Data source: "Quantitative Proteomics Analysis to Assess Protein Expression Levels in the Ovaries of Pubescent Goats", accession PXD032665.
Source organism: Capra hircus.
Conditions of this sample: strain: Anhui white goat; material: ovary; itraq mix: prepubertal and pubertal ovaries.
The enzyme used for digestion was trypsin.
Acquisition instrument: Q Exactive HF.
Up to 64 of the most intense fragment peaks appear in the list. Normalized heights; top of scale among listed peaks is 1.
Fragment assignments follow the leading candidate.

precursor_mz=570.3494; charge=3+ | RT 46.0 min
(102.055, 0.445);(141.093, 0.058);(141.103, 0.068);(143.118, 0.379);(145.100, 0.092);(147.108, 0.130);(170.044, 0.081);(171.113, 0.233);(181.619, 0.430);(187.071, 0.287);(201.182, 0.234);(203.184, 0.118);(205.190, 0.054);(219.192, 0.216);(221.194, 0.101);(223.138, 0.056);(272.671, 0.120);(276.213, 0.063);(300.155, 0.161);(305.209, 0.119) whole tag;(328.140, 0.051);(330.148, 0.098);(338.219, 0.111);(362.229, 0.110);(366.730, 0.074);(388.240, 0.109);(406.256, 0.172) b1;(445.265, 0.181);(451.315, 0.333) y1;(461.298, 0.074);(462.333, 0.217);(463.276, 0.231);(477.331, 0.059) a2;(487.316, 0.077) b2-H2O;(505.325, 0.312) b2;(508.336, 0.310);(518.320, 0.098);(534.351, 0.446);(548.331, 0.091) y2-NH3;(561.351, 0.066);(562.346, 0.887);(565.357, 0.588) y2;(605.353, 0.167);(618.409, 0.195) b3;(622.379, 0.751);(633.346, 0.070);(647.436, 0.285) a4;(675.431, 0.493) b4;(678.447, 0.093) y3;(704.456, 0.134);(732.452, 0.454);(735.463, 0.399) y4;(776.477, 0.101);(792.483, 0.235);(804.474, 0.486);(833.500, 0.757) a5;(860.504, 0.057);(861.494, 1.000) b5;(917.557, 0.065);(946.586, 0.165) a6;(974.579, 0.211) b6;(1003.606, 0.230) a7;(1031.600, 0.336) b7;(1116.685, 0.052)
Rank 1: [iTRAQ8plex]-TVLGE[Carbamidomethyl]LGINK[iTRAQ8plex]
Conf.: possible
Alternatives: none